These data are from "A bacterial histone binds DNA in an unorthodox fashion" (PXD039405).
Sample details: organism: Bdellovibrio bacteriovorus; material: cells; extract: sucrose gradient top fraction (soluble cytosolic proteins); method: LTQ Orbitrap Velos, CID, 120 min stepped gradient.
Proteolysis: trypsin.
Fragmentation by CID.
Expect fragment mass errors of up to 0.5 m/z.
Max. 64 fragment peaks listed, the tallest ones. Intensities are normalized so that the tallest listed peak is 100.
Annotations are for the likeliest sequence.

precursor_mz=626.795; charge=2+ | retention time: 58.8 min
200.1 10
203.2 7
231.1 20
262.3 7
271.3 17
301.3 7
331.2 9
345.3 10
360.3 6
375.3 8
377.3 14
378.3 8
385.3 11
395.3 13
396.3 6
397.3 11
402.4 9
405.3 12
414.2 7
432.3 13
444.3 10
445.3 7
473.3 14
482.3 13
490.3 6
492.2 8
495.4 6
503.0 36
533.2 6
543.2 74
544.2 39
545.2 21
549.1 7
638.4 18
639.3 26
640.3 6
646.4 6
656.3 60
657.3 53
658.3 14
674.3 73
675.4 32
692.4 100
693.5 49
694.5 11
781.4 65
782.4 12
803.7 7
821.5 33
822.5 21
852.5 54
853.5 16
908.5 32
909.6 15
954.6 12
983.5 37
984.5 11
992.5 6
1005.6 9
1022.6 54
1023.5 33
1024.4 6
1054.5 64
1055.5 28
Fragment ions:
mz,ion
395.3,y3 +GYR
482.3,y4 +S
692.4,y6 +IP
821.5,y7 +E
908.5,y8 +S
1022.6,y9 +N
231.1,b2 +TE
345.3,b3 +N
432.3,b4 +S
674.3,b6 +EI
377.3,y3-18
402.4,y7-18^2+
414.2,b4-18
543.2,b5-18
656.3,b6-18
203.2,a2
533.2,a5
646.4,a6
675.4,b6 M+1
693.5,y6 M+1
822.5,y7 M+1
909.6,y8 M+1
1023.5,y9 M+1
Likeliest peptide: TENSEIPSGYR
Assignment confidence: almost certain
Other candidates: -
Modifications: none
Elemental formula: C52H81N15O21
Calculated mass: 1251.5731 Da
Intensity explained: 49%
Organism: Bdellovibrio bacteriovorus
Measured neutral mass: 1251.575 Da